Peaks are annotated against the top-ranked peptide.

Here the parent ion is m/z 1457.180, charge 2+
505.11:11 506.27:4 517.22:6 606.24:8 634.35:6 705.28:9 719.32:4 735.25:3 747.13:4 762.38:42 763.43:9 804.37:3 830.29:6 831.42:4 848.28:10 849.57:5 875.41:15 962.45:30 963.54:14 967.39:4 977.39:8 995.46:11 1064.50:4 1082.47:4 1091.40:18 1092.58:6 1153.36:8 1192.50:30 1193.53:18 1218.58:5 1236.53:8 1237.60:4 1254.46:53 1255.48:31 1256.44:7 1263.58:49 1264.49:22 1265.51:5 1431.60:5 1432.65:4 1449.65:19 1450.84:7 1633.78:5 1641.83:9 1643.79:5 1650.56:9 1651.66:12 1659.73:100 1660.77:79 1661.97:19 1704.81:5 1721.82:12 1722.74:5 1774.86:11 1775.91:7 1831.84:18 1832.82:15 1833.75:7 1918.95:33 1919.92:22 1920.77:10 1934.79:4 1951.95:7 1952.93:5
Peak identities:
1659.73 → y16+
1660.77 → y16+ M+1
1254.46 → b11+
1263.58 → y13+
762.38 → y8+
1918.95 → y19+
1255.48 → b11+ M+1
962.45 → y10+
1192.50 → y12+
1919.92 → y19+ M+1
1264.49 → y13+ M+1
1449.65 → y14+
1091.40 → y11+
1193.53 → y12+ M+1
1831.84 → y18+
1832.82 → y18+ M+1
875.41 → y9+
963.54 → y10+ M+1
1721.82 → b15+
1651.66 → b14+ M+1
995.46 → b8+
1774.86 → y17+
848.28 → b7+
705.28 → y7+
1650.56 → b14+
1641.83 → y16-H2O+
763.43 → y8+ M+1
977.39 → b8-H2O+
1236.53 → b11-H2O+
606.24 → b5+
1951.95 → b17+
1775.91 → y17+ M+1
1450.84 → y14+ M+1
830.29 → b7-H2O+
1092.58 → y11+ M+1
517.22 → y5+
1952.93 → b17+ M+1
1431.60 → y14-H2O+
1722.74 → b15+ M+1
1064.50 → b9-H2O+
831.42 → b7-H2O+ M+1
1934.79 → b17-NH3+
1237.60 → b11-H2O+ M+1
967.39 → a8+
1082.47 → b9+
735.25 → b6+
Match: TPEYDELFSGDPIWATESIGGMGLDGR 99%
Mods: none | Cleavages seen: 16 of 26 | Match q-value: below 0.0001 | From protein: Formate acetyltransferase 1 (pflB, P09373) | Residues: 321-347 | Species: Escherichia coli | Observed mass: 2912.345 Da

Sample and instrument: Species sampled: Escherichia coli. The sample: material: cells. The proteins underwent trypsin digestion. Data were collected with CID fragmentation on LTQ Orbitrap Elite. Low-resolution MS/MS; allow 0.5 m/z on fragment masses.